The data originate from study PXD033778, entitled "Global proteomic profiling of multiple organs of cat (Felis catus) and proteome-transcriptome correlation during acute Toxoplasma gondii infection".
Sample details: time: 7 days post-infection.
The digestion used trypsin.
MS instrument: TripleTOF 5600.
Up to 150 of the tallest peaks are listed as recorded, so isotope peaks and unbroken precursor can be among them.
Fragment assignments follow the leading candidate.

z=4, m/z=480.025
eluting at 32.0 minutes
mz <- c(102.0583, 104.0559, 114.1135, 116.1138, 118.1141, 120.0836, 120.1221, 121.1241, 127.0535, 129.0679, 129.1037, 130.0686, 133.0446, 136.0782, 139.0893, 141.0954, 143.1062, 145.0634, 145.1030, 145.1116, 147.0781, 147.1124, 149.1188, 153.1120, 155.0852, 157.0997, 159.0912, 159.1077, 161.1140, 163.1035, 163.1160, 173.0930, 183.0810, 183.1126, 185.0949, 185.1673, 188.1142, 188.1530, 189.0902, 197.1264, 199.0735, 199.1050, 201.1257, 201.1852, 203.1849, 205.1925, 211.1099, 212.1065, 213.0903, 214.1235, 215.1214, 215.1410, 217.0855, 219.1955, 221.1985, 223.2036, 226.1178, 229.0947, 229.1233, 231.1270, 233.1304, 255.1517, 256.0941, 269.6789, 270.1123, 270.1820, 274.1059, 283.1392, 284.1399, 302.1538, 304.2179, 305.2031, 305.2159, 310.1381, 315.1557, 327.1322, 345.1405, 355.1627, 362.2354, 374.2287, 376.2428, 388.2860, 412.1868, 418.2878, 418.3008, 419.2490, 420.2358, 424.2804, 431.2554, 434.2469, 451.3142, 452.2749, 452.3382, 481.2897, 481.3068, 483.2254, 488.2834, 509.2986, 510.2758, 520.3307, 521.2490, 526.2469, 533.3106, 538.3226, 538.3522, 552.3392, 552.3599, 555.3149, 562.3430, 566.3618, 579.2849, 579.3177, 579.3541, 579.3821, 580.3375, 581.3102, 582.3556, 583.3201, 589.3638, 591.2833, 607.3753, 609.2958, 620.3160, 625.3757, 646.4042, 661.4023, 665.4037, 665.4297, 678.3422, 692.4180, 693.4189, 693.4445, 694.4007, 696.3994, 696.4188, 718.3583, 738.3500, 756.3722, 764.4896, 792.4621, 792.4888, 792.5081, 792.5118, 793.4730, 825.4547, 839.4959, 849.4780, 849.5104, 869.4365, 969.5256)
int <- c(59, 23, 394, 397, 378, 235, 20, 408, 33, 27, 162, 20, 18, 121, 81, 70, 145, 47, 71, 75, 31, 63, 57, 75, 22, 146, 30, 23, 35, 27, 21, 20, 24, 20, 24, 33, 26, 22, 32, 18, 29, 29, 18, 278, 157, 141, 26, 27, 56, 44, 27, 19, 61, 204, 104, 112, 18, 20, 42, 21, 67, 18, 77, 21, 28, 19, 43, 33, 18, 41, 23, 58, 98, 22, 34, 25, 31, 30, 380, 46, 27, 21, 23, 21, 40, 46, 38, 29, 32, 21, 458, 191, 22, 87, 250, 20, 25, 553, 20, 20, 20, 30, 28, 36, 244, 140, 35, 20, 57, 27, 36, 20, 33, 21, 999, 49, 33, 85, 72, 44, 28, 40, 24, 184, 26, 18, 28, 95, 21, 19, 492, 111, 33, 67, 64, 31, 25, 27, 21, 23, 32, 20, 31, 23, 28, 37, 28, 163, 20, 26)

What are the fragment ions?
451.3142 is y1 +K[iTRAQ8plex], 538.3522 is y2 +S, 269.6789 is y2^2, 625.3757 is y3 +S, 696.4188 is y4 +A, 825.4547 is y5 +E, 969.5256 is y7 +GS, 362.2354 is b1 +[iTRAQ8plex]-G, 509.2986 is b2 +F, 580.3375 is b3 +A, 693.4189 is b4 +L, 792.4888 is b5 +V, 849.5104 is b6 +G, 520.3307 is y2-H2O, 607.3753 is y3-H2O, 696.3994 is y12-NH3^2, 552.3392 is a3, 665.4297 is a4, 764.4896 is a5, 270.1820 is int LVG, 345.1405 is int GSEA, 114.1135 is reporter, 116.1138 is reporter, 118.1141 is reporter, 120.1221 is reporter

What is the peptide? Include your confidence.
[iTRAQ8plex]-GFALVGVGSEASSK[iTRAQ8plex] - 99%

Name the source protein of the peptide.
Cleavage and polyadenylation specificity factor subunit 6 (CPSF6, A0ABI7WX50), residues 125 to 138.

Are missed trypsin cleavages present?
Zero.

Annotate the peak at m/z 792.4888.
The annotation at m/z 792.4888 is b5, which stands for the first 5 residues (GFALV), charge 1+.

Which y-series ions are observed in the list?
y1, y2, y3, y4, y5 and y7.